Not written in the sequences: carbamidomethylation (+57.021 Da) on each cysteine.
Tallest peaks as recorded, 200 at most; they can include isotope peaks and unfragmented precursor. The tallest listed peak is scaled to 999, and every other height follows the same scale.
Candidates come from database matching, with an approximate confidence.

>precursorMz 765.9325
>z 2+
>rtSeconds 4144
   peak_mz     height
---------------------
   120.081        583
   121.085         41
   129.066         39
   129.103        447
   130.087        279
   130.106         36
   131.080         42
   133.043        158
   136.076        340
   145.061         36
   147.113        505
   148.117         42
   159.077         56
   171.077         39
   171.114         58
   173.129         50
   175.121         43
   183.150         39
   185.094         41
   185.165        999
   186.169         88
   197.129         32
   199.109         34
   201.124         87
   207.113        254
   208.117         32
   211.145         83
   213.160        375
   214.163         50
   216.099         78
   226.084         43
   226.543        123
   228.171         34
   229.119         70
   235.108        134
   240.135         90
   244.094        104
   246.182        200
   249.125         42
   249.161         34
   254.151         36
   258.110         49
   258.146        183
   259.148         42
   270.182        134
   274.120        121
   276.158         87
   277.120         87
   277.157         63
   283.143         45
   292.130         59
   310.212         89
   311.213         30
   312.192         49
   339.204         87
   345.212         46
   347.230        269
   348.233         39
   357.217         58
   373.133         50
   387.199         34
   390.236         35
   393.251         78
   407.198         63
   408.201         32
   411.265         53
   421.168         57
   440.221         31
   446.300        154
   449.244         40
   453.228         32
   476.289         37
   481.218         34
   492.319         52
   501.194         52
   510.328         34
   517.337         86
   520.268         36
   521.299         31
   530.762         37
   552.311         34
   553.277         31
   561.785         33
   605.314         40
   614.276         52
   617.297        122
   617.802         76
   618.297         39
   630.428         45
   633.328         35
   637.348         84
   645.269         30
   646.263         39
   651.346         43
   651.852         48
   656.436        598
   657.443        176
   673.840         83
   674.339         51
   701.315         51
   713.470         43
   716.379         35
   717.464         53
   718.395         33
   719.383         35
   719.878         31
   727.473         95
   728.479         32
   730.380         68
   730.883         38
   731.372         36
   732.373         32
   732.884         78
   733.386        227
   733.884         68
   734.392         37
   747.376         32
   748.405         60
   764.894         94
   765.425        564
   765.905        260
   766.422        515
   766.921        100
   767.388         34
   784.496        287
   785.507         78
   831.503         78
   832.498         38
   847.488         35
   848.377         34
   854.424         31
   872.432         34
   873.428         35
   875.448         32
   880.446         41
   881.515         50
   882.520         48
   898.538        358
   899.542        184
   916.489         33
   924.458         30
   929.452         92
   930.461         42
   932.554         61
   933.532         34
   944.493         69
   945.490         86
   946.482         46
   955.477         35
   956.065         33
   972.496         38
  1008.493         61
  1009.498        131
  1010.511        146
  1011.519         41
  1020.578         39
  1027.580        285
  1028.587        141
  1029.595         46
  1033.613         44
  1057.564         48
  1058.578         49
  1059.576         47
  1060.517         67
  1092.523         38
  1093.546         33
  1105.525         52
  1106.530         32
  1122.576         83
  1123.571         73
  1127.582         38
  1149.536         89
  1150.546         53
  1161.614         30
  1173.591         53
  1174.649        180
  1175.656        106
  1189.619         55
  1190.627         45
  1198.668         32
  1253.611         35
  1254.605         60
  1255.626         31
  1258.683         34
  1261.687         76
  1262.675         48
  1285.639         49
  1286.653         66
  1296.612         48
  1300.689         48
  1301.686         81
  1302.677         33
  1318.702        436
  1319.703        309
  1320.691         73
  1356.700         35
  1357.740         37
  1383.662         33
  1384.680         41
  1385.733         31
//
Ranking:
  VIGSFENGAPLVTVK	secure, 99%
Modifications: none
Calculated monoisotopic mass: 1529.8453 Da
Precursor mass error: +3.3 ppm
Backbone bonds with an ion: 12 of 14
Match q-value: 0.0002
From protein: Beta-galactosidase (Ferpe_0848, H9UBS1)
Position in protein: 524-538
Protein's organism: Fervidobacterium pennivorans
Order not fixed by the main ion series: V1-I2, P10-L11
Marked peaks: 185.165 a2+, 656.436 y6+, 120.081 F immonium, 147.113 y1+, 129.103 y1-H2O+, 1318.702 y13+, 213.160 b2+, 898.538 y9+, 1319.703 y13+ 13C, 784.496 y8+, 1027.580 y10+, 130.087 y1-NH3+, 347.230 y3+, 207.113 internal SF-CO, 246.182 y2+, 899.542 y9+ 13C, 258.146 internal IGS, 1174.649 y11+, 657.443 y6+ 13C, 446.300 y4+, 1028.587 y10+ 13C, 235.108 internal SF, 270.182 b3+, 274.120 internal GSF-H2O, 1175.656 y11+ 13C, 244.094 internal EN, 727.473 y7+, 240.135 internal IGS-H2O, 310.212 internal PLV, 186.169 a2+ 13C, 339.204 b4-H2O+, 201.124 internal VT, 277.120 internal FE, 211.145 internal PL, 1301.686 y13-NH3+, 216.099 internal EN-CO, 785.507 y8+ 13C, 1261.687 y12+, 292.130 internal GSF, 171.114 internal IG, 357.217 b4+, 411.265 internal PLVT, 881.515 y9-NH3+, 173.129 internal VT-CO, 214.163 b2+ 13C, 882.520 y9-NH3+ 13C, 651.852 y13-NH3++ 13C, 1300.689 y13-H2O+, 1029.595 y10+ 13C2, 651.346 y13-NH3++, 226.084 internal EN-H2O, 259.148 internal IGS 13C, 148.117 y1+ 13C, 249.125 internal FE-CO, 121.085 F immonium 13C, 348.233 y3+ 13C, 183.150 internal PL-CO, 129.066 internal GA, 145.061 internal GS, 130.106 y1-H2O+ 13C, 633.328 b6+, 510.328 internal PLVTV, 228.171 y2-H2O+, 728.479 y7+ 13C, 208.117 internal SF-CO 13C, 747.376 b7+, 311.213 internal PLV 13C

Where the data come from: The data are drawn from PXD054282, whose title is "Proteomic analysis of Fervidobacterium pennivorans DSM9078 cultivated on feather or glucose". The analysed material came from Fervidobacterium pennivorans DSM 9078. Recorded for this sample: strain: DSM 9078; genome: CP003260. Cleavage enzyme: trypsin. The data come from Orbitrap Exploris 480.